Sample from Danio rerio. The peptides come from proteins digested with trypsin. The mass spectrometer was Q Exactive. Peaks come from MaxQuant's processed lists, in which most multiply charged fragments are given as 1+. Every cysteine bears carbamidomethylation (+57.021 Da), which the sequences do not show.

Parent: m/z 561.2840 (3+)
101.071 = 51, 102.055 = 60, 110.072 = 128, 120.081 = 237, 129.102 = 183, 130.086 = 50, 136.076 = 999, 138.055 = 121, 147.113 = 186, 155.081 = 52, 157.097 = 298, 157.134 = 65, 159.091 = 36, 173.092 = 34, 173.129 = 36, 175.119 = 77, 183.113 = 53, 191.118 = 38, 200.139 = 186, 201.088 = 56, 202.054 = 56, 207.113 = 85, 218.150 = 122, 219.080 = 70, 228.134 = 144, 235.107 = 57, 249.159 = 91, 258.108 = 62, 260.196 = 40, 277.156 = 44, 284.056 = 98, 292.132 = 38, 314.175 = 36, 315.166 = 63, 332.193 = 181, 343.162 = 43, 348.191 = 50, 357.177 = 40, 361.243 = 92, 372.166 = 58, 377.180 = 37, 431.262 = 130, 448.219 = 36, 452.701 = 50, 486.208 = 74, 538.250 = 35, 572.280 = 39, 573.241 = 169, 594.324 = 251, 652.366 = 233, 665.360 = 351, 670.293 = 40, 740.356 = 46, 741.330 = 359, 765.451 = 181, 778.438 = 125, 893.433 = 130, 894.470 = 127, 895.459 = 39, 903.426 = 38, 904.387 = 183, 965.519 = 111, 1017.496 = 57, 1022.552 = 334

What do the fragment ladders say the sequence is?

Since the precursor at m/z 561.2840 has charge 3+, its neutral mass is 1680.830 Da.

With water plus a proton (19.018) as the starting point, the y ladder from the C-terminus reads:
y1 147.113: +128.095 = K
y2 218.150: +71.037 = A
y3 332.193: +114.043 = N
y4 431.262: +99.069 = V
y5 594.324: +163.062 = Y
y6 665.360: +71.036 = A
y7 778.438: +113.078 = L/I
From: last y ion; to: whole peptide (MH+); difference: 903.40 = a stretch of undetermined residues

Take a proton (1.007) as the start and read the b series from the N-terminus:
b2 235.107: +234.100 = tentatively A + Y, or F + S, or H + P, order unknown
b3 372.166: +137.059 = H
b4 486.208: +114.042 = N
b5 573.241: +87.033 = S
b6 670.293: +97.052 = P
b7 741.330: +71.037 = A
b8 904.387: +163.057 = Y

Putting the steps together: <gap 234.100>HNSPAYLAYVNAK. This is not a full sequence. Mass does not tell L from I, so L stands for either.

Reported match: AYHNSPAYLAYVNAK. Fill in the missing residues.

234.100 Da is AY, whose residues add up to 234.100.
Its calculated mass is 1680.826 Da, and the precursor gives 1680.830.

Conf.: firm
Matched peaks:
| m/z | ion |
|---|---|
| 110.072 | H immonium |
| 129.102 | y1-H2O |
| 130.086 | y1-NH3 |
| 136.076 | Y immonium |
| 147.113 | y1 |
| 200.139 | y2-H2O |
| 207.113 | a2 |
| 218.150 | y2 |
| 235.107 | b2 |
| 249.159 | int YL-CO |
| 277.156 | int YL |
| 315.166 | y3-NH3 |
| 332.193 | y3 |
| 348.191 | int AYL |
| 372.166 | b3 |
| 377.180 | int YVN |
| 431.262 | y4 |
| 448.219 | int AYVN |
| 452.701 | b8++ |
| 486.208 | b4 |
| 573.241 | b5 |
| 594.324 | y5 |
| 665.360 | y6 |
| 670.293 | b6 |
| 741.330 | b7 |
| 778.438 | y7 |
| 904.387 | b8 |